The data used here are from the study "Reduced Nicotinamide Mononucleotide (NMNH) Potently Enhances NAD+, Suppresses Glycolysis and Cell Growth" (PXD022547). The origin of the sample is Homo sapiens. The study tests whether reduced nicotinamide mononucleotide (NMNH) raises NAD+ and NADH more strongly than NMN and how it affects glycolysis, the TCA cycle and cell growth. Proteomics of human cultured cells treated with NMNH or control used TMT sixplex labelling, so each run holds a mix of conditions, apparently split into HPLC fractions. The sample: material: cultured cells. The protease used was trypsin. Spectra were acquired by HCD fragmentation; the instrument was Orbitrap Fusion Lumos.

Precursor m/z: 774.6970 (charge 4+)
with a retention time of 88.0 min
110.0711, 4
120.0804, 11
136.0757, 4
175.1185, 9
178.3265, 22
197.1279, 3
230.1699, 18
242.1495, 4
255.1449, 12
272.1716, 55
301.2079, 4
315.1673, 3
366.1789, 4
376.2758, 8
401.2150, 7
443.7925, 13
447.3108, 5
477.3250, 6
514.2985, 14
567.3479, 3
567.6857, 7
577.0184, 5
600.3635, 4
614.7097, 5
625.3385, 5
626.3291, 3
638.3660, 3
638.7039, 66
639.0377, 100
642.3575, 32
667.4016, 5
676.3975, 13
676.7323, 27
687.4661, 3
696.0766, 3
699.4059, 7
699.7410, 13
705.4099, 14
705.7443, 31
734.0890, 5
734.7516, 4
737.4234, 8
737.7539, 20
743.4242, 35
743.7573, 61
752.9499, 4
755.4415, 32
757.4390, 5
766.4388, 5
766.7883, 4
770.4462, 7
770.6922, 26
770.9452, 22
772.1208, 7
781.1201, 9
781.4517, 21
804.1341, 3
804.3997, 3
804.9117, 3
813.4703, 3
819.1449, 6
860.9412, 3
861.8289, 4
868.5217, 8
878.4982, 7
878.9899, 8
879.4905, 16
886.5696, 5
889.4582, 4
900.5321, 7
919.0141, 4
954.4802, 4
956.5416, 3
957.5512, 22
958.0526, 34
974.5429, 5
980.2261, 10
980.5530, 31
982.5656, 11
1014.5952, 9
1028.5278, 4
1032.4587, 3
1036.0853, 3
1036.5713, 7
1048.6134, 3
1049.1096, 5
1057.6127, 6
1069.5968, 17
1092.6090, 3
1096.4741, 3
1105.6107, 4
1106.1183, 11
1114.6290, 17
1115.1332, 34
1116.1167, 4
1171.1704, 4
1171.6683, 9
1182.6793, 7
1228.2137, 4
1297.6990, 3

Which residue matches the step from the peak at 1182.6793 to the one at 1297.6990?
Gap of 115.0197 observed, consistent with residue mass 115.0269 for aspartate (D).

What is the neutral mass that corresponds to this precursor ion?
By the relation M = (m/z − 1.00728) × 4, M is 3094.759 Da.

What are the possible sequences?
[+229.1629]-ALK[+229.1629]DYK[+229.1629]SSFADISNLLQIEPR (0.99)

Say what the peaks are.
F immonium = 120.0804 | Y immonium = 136.0757 | y1 = 175.1185 | intact tag = 230.1699 | internal-LQ = 242.1495 | y2-NH3 = 255.1449 | y2 = 272.1716 | b1 = 301.2079 | internal-ISN = 315.1673 | y3 = 401.2150 | b4 2+ = 443.7925 | y4 = 514.2985 | b10 3+ = 600.3635 | y5-NH3 = 625.3385 | b11 3+ = 638.7039 | b11 3+ 13C = 639.0377 | y5 = 642.3575 | b12 3+ = 676.3975 | b12 3+ 13C = 676.7323 | b13 3+ = 705.4099 | b13 3+ 13C = 705.7443 | y6-H2O = 737.4234 | b14 3+ = 743.4242 | b14 3+ 13C = 743.7573 | y6 = 755.4415 | p-NH3 4+ = 770.4462 | b15 3+ = 781.1201 | b15 3+ 13C = 781.4517 | y7 = 868.5217 | b4 = 886.5696 | b11 2+ = 957.5512 | b11 2+ 13C = 958.0526 | y8 = 982.5656 | b13-H2O 2+ = 1048.6134 | b13-NH3 2+ = 1049.1096 | b13 2+ = 1057.6127 | y9 = 1069.5968 | y17 2+ = 1105.6107 | b14-NH3 2+ = 1106.1183 | b14 2+ = 1114.6290 | b14 2+ 13C = 1115.1332 | b15 2+ = 1171.1704 | b15 2+ 13C = 1171.6683 | y10 = 1182.6793 | y11 = 1297.6990

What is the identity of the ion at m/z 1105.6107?
mz=1105.6107; ion=y17 2+; description=the last 17 residues (YKSSFADISNLLQIEPR), charge 2+